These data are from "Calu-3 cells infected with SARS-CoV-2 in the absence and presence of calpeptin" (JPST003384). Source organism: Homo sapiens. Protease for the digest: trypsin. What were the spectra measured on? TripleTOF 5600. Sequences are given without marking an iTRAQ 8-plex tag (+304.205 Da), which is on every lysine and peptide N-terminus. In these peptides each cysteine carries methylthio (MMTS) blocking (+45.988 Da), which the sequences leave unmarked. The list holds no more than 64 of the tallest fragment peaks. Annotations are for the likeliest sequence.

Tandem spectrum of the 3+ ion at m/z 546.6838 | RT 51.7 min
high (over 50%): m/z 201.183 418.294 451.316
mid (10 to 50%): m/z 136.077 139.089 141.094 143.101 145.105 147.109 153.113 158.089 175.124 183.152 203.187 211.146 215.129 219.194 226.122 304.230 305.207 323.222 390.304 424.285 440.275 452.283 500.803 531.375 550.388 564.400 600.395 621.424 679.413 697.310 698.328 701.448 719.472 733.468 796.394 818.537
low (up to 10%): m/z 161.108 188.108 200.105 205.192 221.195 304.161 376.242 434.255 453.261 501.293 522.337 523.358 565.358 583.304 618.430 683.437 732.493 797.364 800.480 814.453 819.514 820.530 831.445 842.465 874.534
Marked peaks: 451.316 (y1 +K) | 550.388 (y2 +V) | 621.424 (y3 +A) | 820.530 (y5 +AQ) | 418.294 (b1 +L) | 531.375 (b2 +L) | 719.472 (b4 +ST) | 818.537 (b5 +V) | 600.395 (b3-H2O) | 701.448 (b4-H2O) | 390.304 (a1)
Best candidate: LLSTVAQAVK, probability 0.99
Chemical formula: C60[13C]14H132N18[15N]2O20
Monoisotopic mass: 1637.0337 Da
Backbone bonds with an ion: 7 of 9
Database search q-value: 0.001
Measured neutral mass: 1637.030 Da
Stretches of unproven order: S3-T4, A6-Q7